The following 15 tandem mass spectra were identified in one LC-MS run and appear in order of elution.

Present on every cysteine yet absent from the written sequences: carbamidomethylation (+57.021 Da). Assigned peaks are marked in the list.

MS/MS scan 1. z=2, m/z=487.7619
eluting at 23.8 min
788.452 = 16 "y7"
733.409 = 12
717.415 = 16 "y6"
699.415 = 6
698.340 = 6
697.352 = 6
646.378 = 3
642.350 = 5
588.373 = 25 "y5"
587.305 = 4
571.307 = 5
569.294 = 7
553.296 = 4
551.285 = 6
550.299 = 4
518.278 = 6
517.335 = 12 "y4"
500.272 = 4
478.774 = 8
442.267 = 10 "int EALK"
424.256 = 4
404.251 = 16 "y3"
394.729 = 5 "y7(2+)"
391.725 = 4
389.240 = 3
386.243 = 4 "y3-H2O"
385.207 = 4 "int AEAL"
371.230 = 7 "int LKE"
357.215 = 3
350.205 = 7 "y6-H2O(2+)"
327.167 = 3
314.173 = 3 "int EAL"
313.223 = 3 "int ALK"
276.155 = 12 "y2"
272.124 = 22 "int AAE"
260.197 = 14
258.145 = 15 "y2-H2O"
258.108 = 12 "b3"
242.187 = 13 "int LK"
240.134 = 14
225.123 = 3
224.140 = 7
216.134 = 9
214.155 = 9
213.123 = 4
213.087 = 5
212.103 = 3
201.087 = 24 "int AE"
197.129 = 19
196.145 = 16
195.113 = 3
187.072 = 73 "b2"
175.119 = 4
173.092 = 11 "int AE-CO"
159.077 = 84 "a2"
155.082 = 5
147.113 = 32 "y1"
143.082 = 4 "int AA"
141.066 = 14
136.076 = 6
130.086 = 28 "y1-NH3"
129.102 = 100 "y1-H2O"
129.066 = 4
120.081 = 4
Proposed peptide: DAAEALKEK
Confidence: confident, 99%

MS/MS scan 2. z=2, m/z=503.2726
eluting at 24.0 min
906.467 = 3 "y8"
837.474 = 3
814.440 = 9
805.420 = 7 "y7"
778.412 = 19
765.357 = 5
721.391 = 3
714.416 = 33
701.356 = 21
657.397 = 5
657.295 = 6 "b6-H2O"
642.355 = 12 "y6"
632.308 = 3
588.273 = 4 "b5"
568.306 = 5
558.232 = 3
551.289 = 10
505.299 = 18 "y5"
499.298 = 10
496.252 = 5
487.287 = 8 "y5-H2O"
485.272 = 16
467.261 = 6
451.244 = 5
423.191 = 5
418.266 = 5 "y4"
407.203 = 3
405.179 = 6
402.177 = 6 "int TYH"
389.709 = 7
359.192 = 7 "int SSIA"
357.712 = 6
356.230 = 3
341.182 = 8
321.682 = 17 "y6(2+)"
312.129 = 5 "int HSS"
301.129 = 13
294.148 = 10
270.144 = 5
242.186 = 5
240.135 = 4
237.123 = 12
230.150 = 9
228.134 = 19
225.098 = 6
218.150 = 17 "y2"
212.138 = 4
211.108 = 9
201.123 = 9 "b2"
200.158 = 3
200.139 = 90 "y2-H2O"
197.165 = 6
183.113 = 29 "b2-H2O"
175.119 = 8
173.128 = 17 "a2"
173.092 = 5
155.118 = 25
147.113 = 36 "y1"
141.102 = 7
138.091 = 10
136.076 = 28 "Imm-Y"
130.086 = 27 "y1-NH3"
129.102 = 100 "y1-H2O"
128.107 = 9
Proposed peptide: VTYHSSIAK
Confidence: confident, 99%

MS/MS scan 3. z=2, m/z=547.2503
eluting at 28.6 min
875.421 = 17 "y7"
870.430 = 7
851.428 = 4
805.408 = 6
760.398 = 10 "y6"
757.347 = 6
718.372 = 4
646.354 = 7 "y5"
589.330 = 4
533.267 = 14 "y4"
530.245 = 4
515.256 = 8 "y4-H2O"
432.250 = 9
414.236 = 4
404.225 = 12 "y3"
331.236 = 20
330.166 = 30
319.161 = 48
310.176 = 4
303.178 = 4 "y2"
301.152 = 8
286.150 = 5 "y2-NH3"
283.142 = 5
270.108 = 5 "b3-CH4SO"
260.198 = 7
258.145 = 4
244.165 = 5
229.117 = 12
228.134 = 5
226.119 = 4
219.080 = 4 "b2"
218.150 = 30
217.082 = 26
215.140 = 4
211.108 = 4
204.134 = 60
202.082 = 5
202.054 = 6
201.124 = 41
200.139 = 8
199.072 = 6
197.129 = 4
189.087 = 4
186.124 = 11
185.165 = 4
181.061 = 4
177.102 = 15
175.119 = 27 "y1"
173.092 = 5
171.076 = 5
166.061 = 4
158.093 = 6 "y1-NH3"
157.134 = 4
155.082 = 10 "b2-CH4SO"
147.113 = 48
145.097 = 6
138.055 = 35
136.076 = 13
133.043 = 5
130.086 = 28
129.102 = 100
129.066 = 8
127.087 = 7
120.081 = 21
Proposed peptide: AM[Oxidation]DNIETQR
Confidence: fairly confident, 90%

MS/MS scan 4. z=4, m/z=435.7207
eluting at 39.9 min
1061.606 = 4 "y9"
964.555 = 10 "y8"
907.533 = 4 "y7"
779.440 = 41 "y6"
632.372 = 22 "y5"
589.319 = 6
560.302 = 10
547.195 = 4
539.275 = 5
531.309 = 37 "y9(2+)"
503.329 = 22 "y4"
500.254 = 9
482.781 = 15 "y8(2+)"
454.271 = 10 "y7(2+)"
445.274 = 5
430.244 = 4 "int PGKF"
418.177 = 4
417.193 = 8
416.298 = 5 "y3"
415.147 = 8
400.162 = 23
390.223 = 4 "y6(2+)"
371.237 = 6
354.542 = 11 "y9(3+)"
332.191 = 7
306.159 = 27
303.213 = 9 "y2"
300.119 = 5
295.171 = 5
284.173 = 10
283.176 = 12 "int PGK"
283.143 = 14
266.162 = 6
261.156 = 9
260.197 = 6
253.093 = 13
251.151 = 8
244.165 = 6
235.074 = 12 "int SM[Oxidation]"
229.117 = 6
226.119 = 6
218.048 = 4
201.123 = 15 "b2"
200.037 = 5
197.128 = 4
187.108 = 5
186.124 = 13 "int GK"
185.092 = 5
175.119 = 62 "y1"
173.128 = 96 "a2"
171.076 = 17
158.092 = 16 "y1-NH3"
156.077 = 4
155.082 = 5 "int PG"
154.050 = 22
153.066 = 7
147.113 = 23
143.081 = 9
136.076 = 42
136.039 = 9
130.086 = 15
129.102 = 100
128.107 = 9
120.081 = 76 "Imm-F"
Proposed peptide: SLSM[Oxidation]EDPGKFESLKR
Confidence: confident, 99%

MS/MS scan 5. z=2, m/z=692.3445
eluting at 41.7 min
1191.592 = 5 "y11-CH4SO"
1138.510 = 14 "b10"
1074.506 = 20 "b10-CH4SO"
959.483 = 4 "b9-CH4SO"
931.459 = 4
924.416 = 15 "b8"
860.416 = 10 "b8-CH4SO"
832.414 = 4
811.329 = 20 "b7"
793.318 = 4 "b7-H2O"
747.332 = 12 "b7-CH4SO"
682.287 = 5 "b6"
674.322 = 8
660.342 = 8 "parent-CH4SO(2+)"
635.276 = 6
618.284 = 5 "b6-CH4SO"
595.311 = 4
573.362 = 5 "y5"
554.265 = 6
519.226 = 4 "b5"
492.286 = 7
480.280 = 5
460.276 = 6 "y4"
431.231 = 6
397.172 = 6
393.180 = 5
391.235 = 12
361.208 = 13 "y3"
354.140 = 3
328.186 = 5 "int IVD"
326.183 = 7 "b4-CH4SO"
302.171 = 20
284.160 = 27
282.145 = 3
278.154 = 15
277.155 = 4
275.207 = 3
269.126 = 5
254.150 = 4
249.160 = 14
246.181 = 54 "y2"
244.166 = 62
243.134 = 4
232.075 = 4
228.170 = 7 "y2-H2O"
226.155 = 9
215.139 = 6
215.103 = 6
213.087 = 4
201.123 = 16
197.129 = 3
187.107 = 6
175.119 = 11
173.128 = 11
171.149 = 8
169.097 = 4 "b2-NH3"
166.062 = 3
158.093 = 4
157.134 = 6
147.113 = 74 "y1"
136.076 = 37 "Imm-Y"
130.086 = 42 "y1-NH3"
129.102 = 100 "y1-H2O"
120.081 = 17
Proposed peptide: KGGM[Oxidation]EYEIVDVK
Confidence: confident, 99%

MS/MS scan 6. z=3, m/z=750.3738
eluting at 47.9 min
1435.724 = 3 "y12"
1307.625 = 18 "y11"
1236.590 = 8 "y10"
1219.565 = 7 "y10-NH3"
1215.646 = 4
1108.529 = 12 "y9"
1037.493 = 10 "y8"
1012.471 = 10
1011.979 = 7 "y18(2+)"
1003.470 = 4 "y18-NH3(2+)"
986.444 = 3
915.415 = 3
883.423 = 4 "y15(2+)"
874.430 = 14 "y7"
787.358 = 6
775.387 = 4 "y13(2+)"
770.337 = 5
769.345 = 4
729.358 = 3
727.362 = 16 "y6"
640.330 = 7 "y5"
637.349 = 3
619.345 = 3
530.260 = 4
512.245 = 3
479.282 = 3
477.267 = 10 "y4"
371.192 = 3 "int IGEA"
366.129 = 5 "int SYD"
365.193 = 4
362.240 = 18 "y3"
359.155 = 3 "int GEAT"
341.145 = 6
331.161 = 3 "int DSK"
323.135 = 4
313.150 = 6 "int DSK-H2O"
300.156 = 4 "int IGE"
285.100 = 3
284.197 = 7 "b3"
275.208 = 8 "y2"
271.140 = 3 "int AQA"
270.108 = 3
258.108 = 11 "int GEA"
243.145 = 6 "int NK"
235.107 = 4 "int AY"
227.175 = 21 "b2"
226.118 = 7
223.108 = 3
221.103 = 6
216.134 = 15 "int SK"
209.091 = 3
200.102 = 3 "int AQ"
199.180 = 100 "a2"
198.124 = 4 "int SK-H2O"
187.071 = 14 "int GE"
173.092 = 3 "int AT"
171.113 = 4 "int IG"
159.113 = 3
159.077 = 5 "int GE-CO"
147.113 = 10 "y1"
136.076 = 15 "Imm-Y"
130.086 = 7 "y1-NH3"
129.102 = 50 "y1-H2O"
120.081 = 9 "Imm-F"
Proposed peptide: IIGEATDNKAQAYFSYDSKK
Confidence: confident, 99%

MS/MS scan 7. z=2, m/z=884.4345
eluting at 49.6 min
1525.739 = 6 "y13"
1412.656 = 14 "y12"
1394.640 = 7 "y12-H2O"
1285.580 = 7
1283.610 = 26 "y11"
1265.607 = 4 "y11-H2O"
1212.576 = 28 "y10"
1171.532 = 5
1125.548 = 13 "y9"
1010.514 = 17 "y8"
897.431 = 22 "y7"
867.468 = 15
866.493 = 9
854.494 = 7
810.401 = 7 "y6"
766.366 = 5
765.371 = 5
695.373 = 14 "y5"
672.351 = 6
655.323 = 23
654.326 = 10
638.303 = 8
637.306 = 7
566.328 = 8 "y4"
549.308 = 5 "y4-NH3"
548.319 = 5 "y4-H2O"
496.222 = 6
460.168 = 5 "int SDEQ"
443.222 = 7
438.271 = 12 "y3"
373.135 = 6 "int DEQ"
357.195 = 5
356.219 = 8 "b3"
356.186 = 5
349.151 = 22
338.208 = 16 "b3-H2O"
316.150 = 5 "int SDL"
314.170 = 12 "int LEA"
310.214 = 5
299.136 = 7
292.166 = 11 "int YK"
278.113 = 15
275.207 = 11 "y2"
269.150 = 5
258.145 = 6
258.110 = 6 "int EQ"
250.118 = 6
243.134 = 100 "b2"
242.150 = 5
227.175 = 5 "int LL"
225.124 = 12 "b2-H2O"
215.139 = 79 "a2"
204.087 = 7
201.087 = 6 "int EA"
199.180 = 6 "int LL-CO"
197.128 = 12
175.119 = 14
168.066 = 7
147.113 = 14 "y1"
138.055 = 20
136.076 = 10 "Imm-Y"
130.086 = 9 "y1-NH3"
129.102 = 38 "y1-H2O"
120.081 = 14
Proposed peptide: ELLEASDLSDEQYKK
Confidence: confident, 99%

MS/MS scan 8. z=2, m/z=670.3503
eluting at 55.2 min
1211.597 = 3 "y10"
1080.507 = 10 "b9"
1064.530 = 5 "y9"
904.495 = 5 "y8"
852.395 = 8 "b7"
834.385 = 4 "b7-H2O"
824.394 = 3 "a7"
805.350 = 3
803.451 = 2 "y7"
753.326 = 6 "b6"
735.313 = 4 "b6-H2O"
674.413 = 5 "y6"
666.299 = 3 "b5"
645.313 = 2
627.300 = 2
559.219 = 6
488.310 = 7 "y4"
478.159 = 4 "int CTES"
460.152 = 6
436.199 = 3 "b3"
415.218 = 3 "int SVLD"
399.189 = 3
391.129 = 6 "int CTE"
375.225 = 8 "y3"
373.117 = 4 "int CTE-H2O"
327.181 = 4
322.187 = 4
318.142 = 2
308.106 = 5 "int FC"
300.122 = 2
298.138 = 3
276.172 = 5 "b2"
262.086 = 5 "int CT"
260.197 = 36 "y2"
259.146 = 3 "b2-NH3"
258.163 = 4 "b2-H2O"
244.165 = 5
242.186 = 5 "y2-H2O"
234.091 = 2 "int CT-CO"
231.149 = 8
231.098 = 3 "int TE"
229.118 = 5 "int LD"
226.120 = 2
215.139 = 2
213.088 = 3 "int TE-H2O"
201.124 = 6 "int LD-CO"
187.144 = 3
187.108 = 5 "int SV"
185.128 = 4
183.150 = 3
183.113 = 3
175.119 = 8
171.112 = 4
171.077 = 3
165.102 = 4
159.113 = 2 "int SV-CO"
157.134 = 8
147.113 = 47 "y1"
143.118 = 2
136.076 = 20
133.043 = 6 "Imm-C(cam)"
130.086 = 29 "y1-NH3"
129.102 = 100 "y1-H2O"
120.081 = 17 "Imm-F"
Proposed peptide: KFCTESVLDIK
Confidence: confident, 99%

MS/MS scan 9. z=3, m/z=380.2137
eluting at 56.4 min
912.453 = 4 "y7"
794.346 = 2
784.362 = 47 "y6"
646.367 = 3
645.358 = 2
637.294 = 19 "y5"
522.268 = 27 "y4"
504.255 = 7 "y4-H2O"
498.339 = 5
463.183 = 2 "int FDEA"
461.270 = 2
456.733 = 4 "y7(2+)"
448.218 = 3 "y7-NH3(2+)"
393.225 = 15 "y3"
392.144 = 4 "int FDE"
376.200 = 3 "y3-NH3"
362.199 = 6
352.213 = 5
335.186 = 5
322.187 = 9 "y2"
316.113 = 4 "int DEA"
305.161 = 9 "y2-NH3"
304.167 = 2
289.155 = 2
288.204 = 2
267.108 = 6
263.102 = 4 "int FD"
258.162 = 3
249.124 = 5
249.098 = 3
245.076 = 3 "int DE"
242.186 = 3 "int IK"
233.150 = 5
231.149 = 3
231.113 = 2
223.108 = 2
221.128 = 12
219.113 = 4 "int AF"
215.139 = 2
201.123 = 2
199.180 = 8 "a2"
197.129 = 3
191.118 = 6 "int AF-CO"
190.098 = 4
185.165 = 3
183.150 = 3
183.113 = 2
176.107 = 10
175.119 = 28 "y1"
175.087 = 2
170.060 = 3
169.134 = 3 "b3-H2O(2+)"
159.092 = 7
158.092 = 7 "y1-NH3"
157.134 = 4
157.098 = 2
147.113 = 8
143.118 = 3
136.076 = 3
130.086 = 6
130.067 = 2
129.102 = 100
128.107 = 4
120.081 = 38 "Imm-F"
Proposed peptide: IIKFDEAFR
Confidence: confident, 99%

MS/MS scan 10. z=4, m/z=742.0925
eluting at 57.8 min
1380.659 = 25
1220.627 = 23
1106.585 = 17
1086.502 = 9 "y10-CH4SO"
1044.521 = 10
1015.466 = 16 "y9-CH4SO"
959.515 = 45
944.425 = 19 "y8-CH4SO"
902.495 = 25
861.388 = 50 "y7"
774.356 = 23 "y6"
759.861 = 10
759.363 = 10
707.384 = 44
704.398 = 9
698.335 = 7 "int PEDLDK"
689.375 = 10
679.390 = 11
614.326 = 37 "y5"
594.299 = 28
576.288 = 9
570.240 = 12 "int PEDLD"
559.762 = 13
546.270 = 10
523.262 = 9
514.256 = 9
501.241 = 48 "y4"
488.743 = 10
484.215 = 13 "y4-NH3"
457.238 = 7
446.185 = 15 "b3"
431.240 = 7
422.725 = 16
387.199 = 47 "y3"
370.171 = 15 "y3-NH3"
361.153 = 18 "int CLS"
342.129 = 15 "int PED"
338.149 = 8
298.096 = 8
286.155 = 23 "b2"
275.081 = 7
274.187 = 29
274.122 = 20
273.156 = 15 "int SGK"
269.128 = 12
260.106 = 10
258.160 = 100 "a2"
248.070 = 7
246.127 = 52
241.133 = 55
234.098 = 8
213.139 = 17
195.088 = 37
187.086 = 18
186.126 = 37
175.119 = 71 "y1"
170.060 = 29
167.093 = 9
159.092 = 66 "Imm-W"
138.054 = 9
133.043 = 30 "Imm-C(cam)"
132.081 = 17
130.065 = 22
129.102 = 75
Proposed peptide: WVCLSGKPEDLDKTDAAAM[Oxidation]SCINPDR
Confidence: fairly confident, 90%
Likely also present: HGGGTIALHCNFGPTSLTEVR (3+), giving b2 195.09, y2 274.19, b6 523.26, b7 594.30, y6 704.40, b8 707.38, y8 902.50, y9 959.52, y10 1106.59, y11 1220.63, y12 1380.66

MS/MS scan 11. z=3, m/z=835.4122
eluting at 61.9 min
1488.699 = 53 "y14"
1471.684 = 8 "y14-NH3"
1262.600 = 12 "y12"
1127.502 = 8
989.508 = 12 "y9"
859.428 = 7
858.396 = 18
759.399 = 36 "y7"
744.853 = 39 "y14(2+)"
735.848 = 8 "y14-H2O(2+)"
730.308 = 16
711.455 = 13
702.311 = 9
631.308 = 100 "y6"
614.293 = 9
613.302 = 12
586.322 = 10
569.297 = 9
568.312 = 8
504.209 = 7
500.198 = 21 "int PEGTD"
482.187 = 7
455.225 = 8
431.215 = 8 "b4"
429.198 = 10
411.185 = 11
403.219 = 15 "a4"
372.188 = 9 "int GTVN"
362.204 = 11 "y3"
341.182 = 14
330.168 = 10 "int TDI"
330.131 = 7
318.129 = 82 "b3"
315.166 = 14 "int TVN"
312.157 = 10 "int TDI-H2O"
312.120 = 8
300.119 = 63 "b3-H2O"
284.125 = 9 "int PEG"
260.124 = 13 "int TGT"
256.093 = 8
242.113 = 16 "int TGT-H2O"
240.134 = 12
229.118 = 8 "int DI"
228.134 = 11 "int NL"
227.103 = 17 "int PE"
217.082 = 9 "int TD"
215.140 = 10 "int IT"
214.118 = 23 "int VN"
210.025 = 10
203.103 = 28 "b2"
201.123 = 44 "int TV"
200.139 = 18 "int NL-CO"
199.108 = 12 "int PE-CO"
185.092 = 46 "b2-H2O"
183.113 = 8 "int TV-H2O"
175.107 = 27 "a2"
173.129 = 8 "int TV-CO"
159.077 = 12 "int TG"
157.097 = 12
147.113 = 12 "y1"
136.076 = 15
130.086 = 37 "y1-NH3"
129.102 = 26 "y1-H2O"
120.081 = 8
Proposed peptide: TTDITGTVNLPEGTDMVKPGDNTK
Confidence: fairly confident, 90%

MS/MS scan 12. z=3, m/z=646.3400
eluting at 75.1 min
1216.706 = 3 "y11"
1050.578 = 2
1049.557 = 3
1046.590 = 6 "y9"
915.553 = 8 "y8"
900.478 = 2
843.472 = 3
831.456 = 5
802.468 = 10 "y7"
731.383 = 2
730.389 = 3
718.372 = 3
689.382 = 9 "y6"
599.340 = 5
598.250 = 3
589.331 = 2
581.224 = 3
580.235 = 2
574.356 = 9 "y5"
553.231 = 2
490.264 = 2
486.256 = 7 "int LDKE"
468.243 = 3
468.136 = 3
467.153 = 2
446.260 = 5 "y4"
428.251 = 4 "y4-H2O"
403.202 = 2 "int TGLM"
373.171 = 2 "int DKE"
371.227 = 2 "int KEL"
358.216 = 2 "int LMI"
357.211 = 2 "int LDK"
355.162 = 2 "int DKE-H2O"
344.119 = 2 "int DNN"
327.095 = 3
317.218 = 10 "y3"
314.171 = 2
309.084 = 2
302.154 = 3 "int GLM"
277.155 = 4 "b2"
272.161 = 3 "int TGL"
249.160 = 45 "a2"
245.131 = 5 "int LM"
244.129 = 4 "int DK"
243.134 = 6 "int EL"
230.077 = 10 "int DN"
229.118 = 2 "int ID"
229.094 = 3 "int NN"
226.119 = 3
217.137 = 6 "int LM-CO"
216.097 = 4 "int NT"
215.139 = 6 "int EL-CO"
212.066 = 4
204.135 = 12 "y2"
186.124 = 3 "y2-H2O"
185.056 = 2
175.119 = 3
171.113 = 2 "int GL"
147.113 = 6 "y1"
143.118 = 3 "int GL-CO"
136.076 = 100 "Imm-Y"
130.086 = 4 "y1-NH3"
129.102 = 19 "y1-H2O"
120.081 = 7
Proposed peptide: YIDNNTGLMILDKELGK
Confidence: confident, 99%

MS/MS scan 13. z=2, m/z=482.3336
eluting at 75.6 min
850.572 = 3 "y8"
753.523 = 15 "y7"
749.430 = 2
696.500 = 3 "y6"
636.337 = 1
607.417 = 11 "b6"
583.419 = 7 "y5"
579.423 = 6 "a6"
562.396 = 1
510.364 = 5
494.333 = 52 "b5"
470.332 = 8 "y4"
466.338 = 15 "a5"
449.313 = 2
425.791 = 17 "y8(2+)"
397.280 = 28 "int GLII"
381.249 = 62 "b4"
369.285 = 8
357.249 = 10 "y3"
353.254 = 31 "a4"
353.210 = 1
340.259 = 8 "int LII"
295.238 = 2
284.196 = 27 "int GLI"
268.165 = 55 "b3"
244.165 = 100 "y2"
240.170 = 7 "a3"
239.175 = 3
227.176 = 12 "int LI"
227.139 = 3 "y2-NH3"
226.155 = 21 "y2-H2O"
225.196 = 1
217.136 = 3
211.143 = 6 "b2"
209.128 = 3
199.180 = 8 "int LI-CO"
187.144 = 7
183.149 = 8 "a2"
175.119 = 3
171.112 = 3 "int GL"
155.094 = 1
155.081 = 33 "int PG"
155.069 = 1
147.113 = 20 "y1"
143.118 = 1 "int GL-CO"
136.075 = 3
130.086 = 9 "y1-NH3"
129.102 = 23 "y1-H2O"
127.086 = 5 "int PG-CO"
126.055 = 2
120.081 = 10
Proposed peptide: IPGLIIIPK
Confidence: confident, 99%

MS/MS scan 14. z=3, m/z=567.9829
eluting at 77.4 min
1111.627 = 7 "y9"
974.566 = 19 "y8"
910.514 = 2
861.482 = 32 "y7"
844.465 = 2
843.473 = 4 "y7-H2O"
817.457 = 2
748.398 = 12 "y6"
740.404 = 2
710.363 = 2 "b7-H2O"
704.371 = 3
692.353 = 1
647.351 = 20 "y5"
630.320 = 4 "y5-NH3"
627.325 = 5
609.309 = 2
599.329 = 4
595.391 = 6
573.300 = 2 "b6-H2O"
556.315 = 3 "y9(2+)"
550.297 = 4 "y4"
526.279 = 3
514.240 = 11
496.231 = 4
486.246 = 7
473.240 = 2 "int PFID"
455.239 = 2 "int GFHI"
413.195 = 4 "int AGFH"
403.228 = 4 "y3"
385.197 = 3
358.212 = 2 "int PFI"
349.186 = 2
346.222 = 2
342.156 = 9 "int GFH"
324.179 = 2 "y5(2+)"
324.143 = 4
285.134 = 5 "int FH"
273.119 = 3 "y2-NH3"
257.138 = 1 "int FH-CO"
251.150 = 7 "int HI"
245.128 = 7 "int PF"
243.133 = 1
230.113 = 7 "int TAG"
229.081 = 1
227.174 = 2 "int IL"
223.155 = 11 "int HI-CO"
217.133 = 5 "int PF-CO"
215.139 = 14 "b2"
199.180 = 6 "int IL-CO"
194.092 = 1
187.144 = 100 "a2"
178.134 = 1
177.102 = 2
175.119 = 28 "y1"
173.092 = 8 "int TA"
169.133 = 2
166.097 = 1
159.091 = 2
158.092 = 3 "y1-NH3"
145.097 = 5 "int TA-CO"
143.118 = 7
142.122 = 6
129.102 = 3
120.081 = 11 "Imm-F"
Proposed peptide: TLTAGFHILTPFIDR
Confidence: confident, 99%

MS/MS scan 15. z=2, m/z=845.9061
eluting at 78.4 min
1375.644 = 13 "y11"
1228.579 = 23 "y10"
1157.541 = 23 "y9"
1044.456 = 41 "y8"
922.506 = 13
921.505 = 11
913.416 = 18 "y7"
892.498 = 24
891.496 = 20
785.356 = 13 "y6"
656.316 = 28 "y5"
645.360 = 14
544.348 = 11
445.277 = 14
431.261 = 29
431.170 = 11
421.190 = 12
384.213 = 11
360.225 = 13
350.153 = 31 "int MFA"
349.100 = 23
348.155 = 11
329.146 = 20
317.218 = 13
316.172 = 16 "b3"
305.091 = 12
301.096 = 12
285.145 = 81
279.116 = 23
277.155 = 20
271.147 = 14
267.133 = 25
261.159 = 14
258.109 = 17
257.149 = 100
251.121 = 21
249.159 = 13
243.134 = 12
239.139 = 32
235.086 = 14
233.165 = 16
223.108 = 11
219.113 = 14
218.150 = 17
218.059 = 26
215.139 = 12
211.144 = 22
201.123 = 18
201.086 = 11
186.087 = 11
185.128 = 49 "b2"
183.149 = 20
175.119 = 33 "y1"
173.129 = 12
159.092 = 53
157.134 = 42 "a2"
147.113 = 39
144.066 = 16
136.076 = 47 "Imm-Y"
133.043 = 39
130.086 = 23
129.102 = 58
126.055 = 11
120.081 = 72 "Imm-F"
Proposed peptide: AIMFAIMQEGNYFR
Confidence: confident, 99%

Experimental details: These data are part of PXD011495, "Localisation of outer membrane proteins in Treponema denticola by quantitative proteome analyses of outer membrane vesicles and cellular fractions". The sample was prepared from Treponema denticola ATCC 35405. Recorded for this sample: strain: ATCC 35405. The protein sample was treated with trypsin for digestion. Recorded on Q Exactive.